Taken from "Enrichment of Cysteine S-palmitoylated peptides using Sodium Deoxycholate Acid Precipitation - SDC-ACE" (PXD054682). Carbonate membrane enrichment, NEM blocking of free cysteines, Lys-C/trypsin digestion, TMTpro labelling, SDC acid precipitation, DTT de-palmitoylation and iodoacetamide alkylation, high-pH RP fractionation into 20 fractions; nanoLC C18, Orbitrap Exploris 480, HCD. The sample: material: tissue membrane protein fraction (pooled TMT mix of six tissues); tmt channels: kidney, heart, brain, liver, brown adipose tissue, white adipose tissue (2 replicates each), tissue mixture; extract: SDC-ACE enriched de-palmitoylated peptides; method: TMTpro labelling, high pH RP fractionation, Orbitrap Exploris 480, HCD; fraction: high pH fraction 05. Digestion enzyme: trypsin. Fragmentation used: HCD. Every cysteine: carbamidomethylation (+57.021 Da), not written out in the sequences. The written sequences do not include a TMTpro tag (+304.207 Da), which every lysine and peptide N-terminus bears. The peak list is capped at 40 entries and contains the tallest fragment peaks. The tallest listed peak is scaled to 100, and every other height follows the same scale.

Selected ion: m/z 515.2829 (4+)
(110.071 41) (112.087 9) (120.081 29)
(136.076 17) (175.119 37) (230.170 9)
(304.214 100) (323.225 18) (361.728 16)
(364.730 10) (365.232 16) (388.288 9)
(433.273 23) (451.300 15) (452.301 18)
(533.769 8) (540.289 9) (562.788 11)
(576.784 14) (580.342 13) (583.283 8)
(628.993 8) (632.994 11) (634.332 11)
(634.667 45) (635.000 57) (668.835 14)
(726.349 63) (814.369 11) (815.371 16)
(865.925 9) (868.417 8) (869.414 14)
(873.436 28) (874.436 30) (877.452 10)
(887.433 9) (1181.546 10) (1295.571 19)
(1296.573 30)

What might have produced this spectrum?
GAFCEVRPDDKR [99%]

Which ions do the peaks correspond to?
{"y2 2+": 304.214, "b10 2+": 726.349, "y1": 175.119, "imm. F": 120.081, "b2": 433.273, "y3 2+": 361.728, "b9 2+": 668.835, "b5": 869.414, "b3": 580.342, "imm. R-NH3": 112.087}

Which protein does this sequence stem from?
Protein O-GlcNAcase (Oga, Q9EQQ9, Mus musculus), residues 875 to 886.

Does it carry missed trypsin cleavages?
No cut occurred after K11, so the count is 1.